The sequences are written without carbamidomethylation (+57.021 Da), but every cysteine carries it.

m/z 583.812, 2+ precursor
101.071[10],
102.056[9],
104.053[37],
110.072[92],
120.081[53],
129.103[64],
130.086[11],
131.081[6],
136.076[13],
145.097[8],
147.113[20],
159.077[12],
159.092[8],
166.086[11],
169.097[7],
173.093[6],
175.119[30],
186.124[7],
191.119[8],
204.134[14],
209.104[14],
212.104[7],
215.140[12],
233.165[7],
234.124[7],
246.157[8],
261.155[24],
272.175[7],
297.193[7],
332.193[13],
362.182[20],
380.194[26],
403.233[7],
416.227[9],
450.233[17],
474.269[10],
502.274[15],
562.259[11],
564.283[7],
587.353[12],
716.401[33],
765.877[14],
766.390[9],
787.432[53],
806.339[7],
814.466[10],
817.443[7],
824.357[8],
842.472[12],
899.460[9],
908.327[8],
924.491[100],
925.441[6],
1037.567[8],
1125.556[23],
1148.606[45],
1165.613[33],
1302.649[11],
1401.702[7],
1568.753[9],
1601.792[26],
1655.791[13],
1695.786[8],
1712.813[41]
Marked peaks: 147.11 = y1, 204.13 = y2, 261.16 = y3, 332.19 = y4, 403.23 = y5, 474.27 = y6, 587.35 = y7, 716.40 = y8, 787.43 = y9, 924.49 = y10, 1037.57 = y11, 380.19 = b3, 129.10 = y1-18, 130.09 = y1-17, 186.12 = y2-18, 362.18 = b3-18, 562.26 = b5-18, 102.06 = a1, 215.14 = a2, 209.10 = internal HA, 110.07 = imm H
Proposed peptide: ELHAELAAAGGK (very high)
Modifications: none
Molecular formula: C50H83N15O17
Theoretical neutral mass: 1165.6091 Da
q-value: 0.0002
Source protein: FACT complex subunit (Tb03.5L5.860, Q580R3)
Location: 455-466
Observed mass: 1165.609 Da
Order taken from the database: none

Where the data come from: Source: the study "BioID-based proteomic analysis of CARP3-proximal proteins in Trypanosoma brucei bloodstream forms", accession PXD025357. The material is from Trypanosoma brucei. Sample details: material: cells; time: bloodstream form. Protein cleavage by trypsin. Mass spectrometer used: Q Exactive. Fragment m/z values are singly charged equivalents where a charge could be assigned, and as recorded otherwise.